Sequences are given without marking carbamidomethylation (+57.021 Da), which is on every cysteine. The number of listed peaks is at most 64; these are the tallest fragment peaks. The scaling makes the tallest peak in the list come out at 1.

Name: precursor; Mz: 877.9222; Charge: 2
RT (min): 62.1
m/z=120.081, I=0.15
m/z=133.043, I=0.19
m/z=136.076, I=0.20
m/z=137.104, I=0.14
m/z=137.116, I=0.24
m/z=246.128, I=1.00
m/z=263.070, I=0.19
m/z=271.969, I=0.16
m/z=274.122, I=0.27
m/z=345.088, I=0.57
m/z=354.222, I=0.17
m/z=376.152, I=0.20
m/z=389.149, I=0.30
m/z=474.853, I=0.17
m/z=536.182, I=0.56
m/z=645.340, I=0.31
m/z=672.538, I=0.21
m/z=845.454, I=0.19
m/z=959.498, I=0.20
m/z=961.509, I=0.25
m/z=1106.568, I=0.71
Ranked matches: {"CLDM[+15.9949]IFNSIGSFQAK[+8.0142]": "99%"}
PTMs: oxidation on M4 and a heavy SILAC label on K15
Elemental formula: C70[13C]6H119N17[15N]2O24S2
Theoretical neutral mass: 1753.8259 Da
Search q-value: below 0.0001
Protein: Kinesin-like protein KIF23 (KIF23, Q02241)
Ions assigned:
m/z=120.081, I=0.15 (imm F)
m/z=133.043, I=0.19 (a1)
m/z=136.076, I=0.20 (n/a)
m/z=137.104, I=0.14 (n/a)
m/z=137.116, I=0.24 (y1-H2O)
m/z=246.128, I=1.00 (a2)
m/z=263.070, I=0.19 (internal-DM[+15.9949])
m/z=271.969, I=0.16 (n/a)
m/z=274.122, I=0.27 (b2)
m/z=345.088, I=0.57 (n/a)
m/z=354.222, I=0.17 (y3)
m/z=376.152, I=0.20 (internal-LDM[+15.9949])
m/z=389.149, I=0.30 (b3)
m/z=474.853, I=0.17 (n/a)
m/z=536.182, I=0.56 (b4)
m/z=645.340, I=0.31 (y6)
m/z=672.538, I=0.21 (n/a)
m/z=845.454, I=0.19 (y8)
m/z=959.498, I=0.20 (y9)
m/z=961.509, I=0.25 (n/a)
m/z=1106.568, I=0.71 (y10)

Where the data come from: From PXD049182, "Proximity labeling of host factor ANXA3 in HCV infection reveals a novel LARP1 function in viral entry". Sample conditions: organism: Homo sapiens; hepatitis C virus; strain: Huh7.5; material: cell lysate streptavidin pull-down; extract: biotinylated proteins, streptavidin enrichment, in-gel trypsin digest. Peptides were produced with trypsin as the protease. How were the spectra acquired? On Q Exactive, using HCD.